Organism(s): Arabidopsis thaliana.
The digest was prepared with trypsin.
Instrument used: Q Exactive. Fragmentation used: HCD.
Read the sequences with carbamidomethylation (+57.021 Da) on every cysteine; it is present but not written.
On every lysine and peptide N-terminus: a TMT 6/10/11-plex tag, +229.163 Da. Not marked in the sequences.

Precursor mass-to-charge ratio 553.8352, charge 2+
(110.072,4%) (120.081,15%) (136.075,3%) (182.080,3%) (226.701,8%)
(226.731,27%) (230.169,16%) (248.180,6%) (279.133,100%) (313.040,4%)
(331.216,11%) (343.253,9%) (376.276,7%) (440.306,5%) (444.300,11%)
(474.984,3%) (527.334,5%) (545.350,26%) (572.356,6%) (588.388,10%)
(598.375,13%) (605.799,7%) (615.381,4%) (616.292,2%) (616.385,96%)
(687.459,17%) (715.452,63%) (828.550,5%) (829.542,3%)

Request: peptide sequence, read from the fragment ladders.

Converting the precursor at m/z 553.8352 (2+) to neutral mass gives 1105.656 Da.

b series, N-terminal residue first, counted from a proton (1.007):
b1 331.216: +330.209 = T with the terminal +229.16
b2 444.300: +113.084 = L/I
b3 545.350: +101.050 = T
b4 616.385: +71.035 = A
b5 715.452: +99.067 = V
What remains between the final b ion and the whole peptide (MH+, less water)? 373.20 = an open gap

Together the steps give TLTAV[gap 373.20], with each open stretch written as its mass. Read L as L or I.

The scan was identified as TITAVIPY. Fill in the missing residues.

Gap 373.20 -> IPY (373.200)
Its calculated mass is 1105.659 Da, and the precursor gives 1105.656.

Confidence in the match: confident, 99%
Fragment assignments: 182.080 y1 | 279.133 y2 | 331.216 b1 | 444.300 b2 | 545.350 b3 | 616.385 b4 | 715.452 b5 | 527.334 b3-18 | 598.375 b4-18 | 588.388 a4 | 687.459 a5 | 136.075 immonium Y | 230.169 tag ion